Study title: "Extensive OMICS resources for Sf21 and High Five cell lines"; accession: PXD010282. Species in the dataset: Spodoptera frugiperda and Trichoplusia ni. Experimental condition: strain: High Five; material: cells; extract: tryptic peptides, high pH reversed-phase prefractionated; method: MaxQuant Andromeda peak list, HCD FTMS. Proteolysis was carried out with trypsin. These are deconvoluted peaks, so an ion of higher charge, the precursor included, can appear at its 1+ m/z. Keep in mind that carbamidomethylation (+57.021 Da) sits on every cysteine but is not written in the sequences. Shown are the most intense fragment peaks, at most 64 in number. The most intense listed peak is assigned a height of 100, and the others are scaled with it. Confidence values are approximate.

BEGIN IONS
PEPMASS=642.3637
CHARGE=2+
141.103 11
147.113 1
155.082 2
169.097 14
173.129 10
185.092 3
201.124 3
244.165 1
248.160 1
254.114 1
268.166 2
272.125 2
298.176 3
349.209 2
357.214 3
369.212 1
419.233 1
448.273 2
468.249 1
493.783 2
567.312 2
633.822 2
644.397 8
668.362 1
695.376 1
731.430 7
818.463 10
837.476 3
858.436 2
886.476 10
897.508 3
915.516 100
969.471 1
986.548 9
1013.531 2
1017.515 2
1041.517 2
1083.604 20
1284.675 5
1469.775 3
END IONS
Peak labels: 147.11 y1 | 248.16 y2 | 349.21 y3 | 448.27 y4 | 644.40 y6 | 731.43 y7 | 818.46 y8 | 915.52 y9 | 986.55 y10 | 493.78 y10^2 | 1083.60 y11 | 201.12 b2 | 298.18 b3 | 369.21 b4 | 357.21 y7-H2O^2 | 897.51 y9-H2O | 173.13 a2 | 141.10 internal-PA-CO | 169.10 internal-PA | 185.09 internal-PS | 254.11 internal-PSS-H2O | 272.13 internal-PSS | 468.25 internal-PSSPV | 567.31 internal-PSSPVV
Interpretation: SLPAPSSPVVTTK
Probability correct: 0.99
Alternatives: none found
Modified residues: none
Intensity explained: 84%
Bond coverage: 10 of 12
Organism: Trichoplusia ni
Measured neutral mass: 1282.713 Da
Order not fixed by the main ion series: S1-L2, P8-V9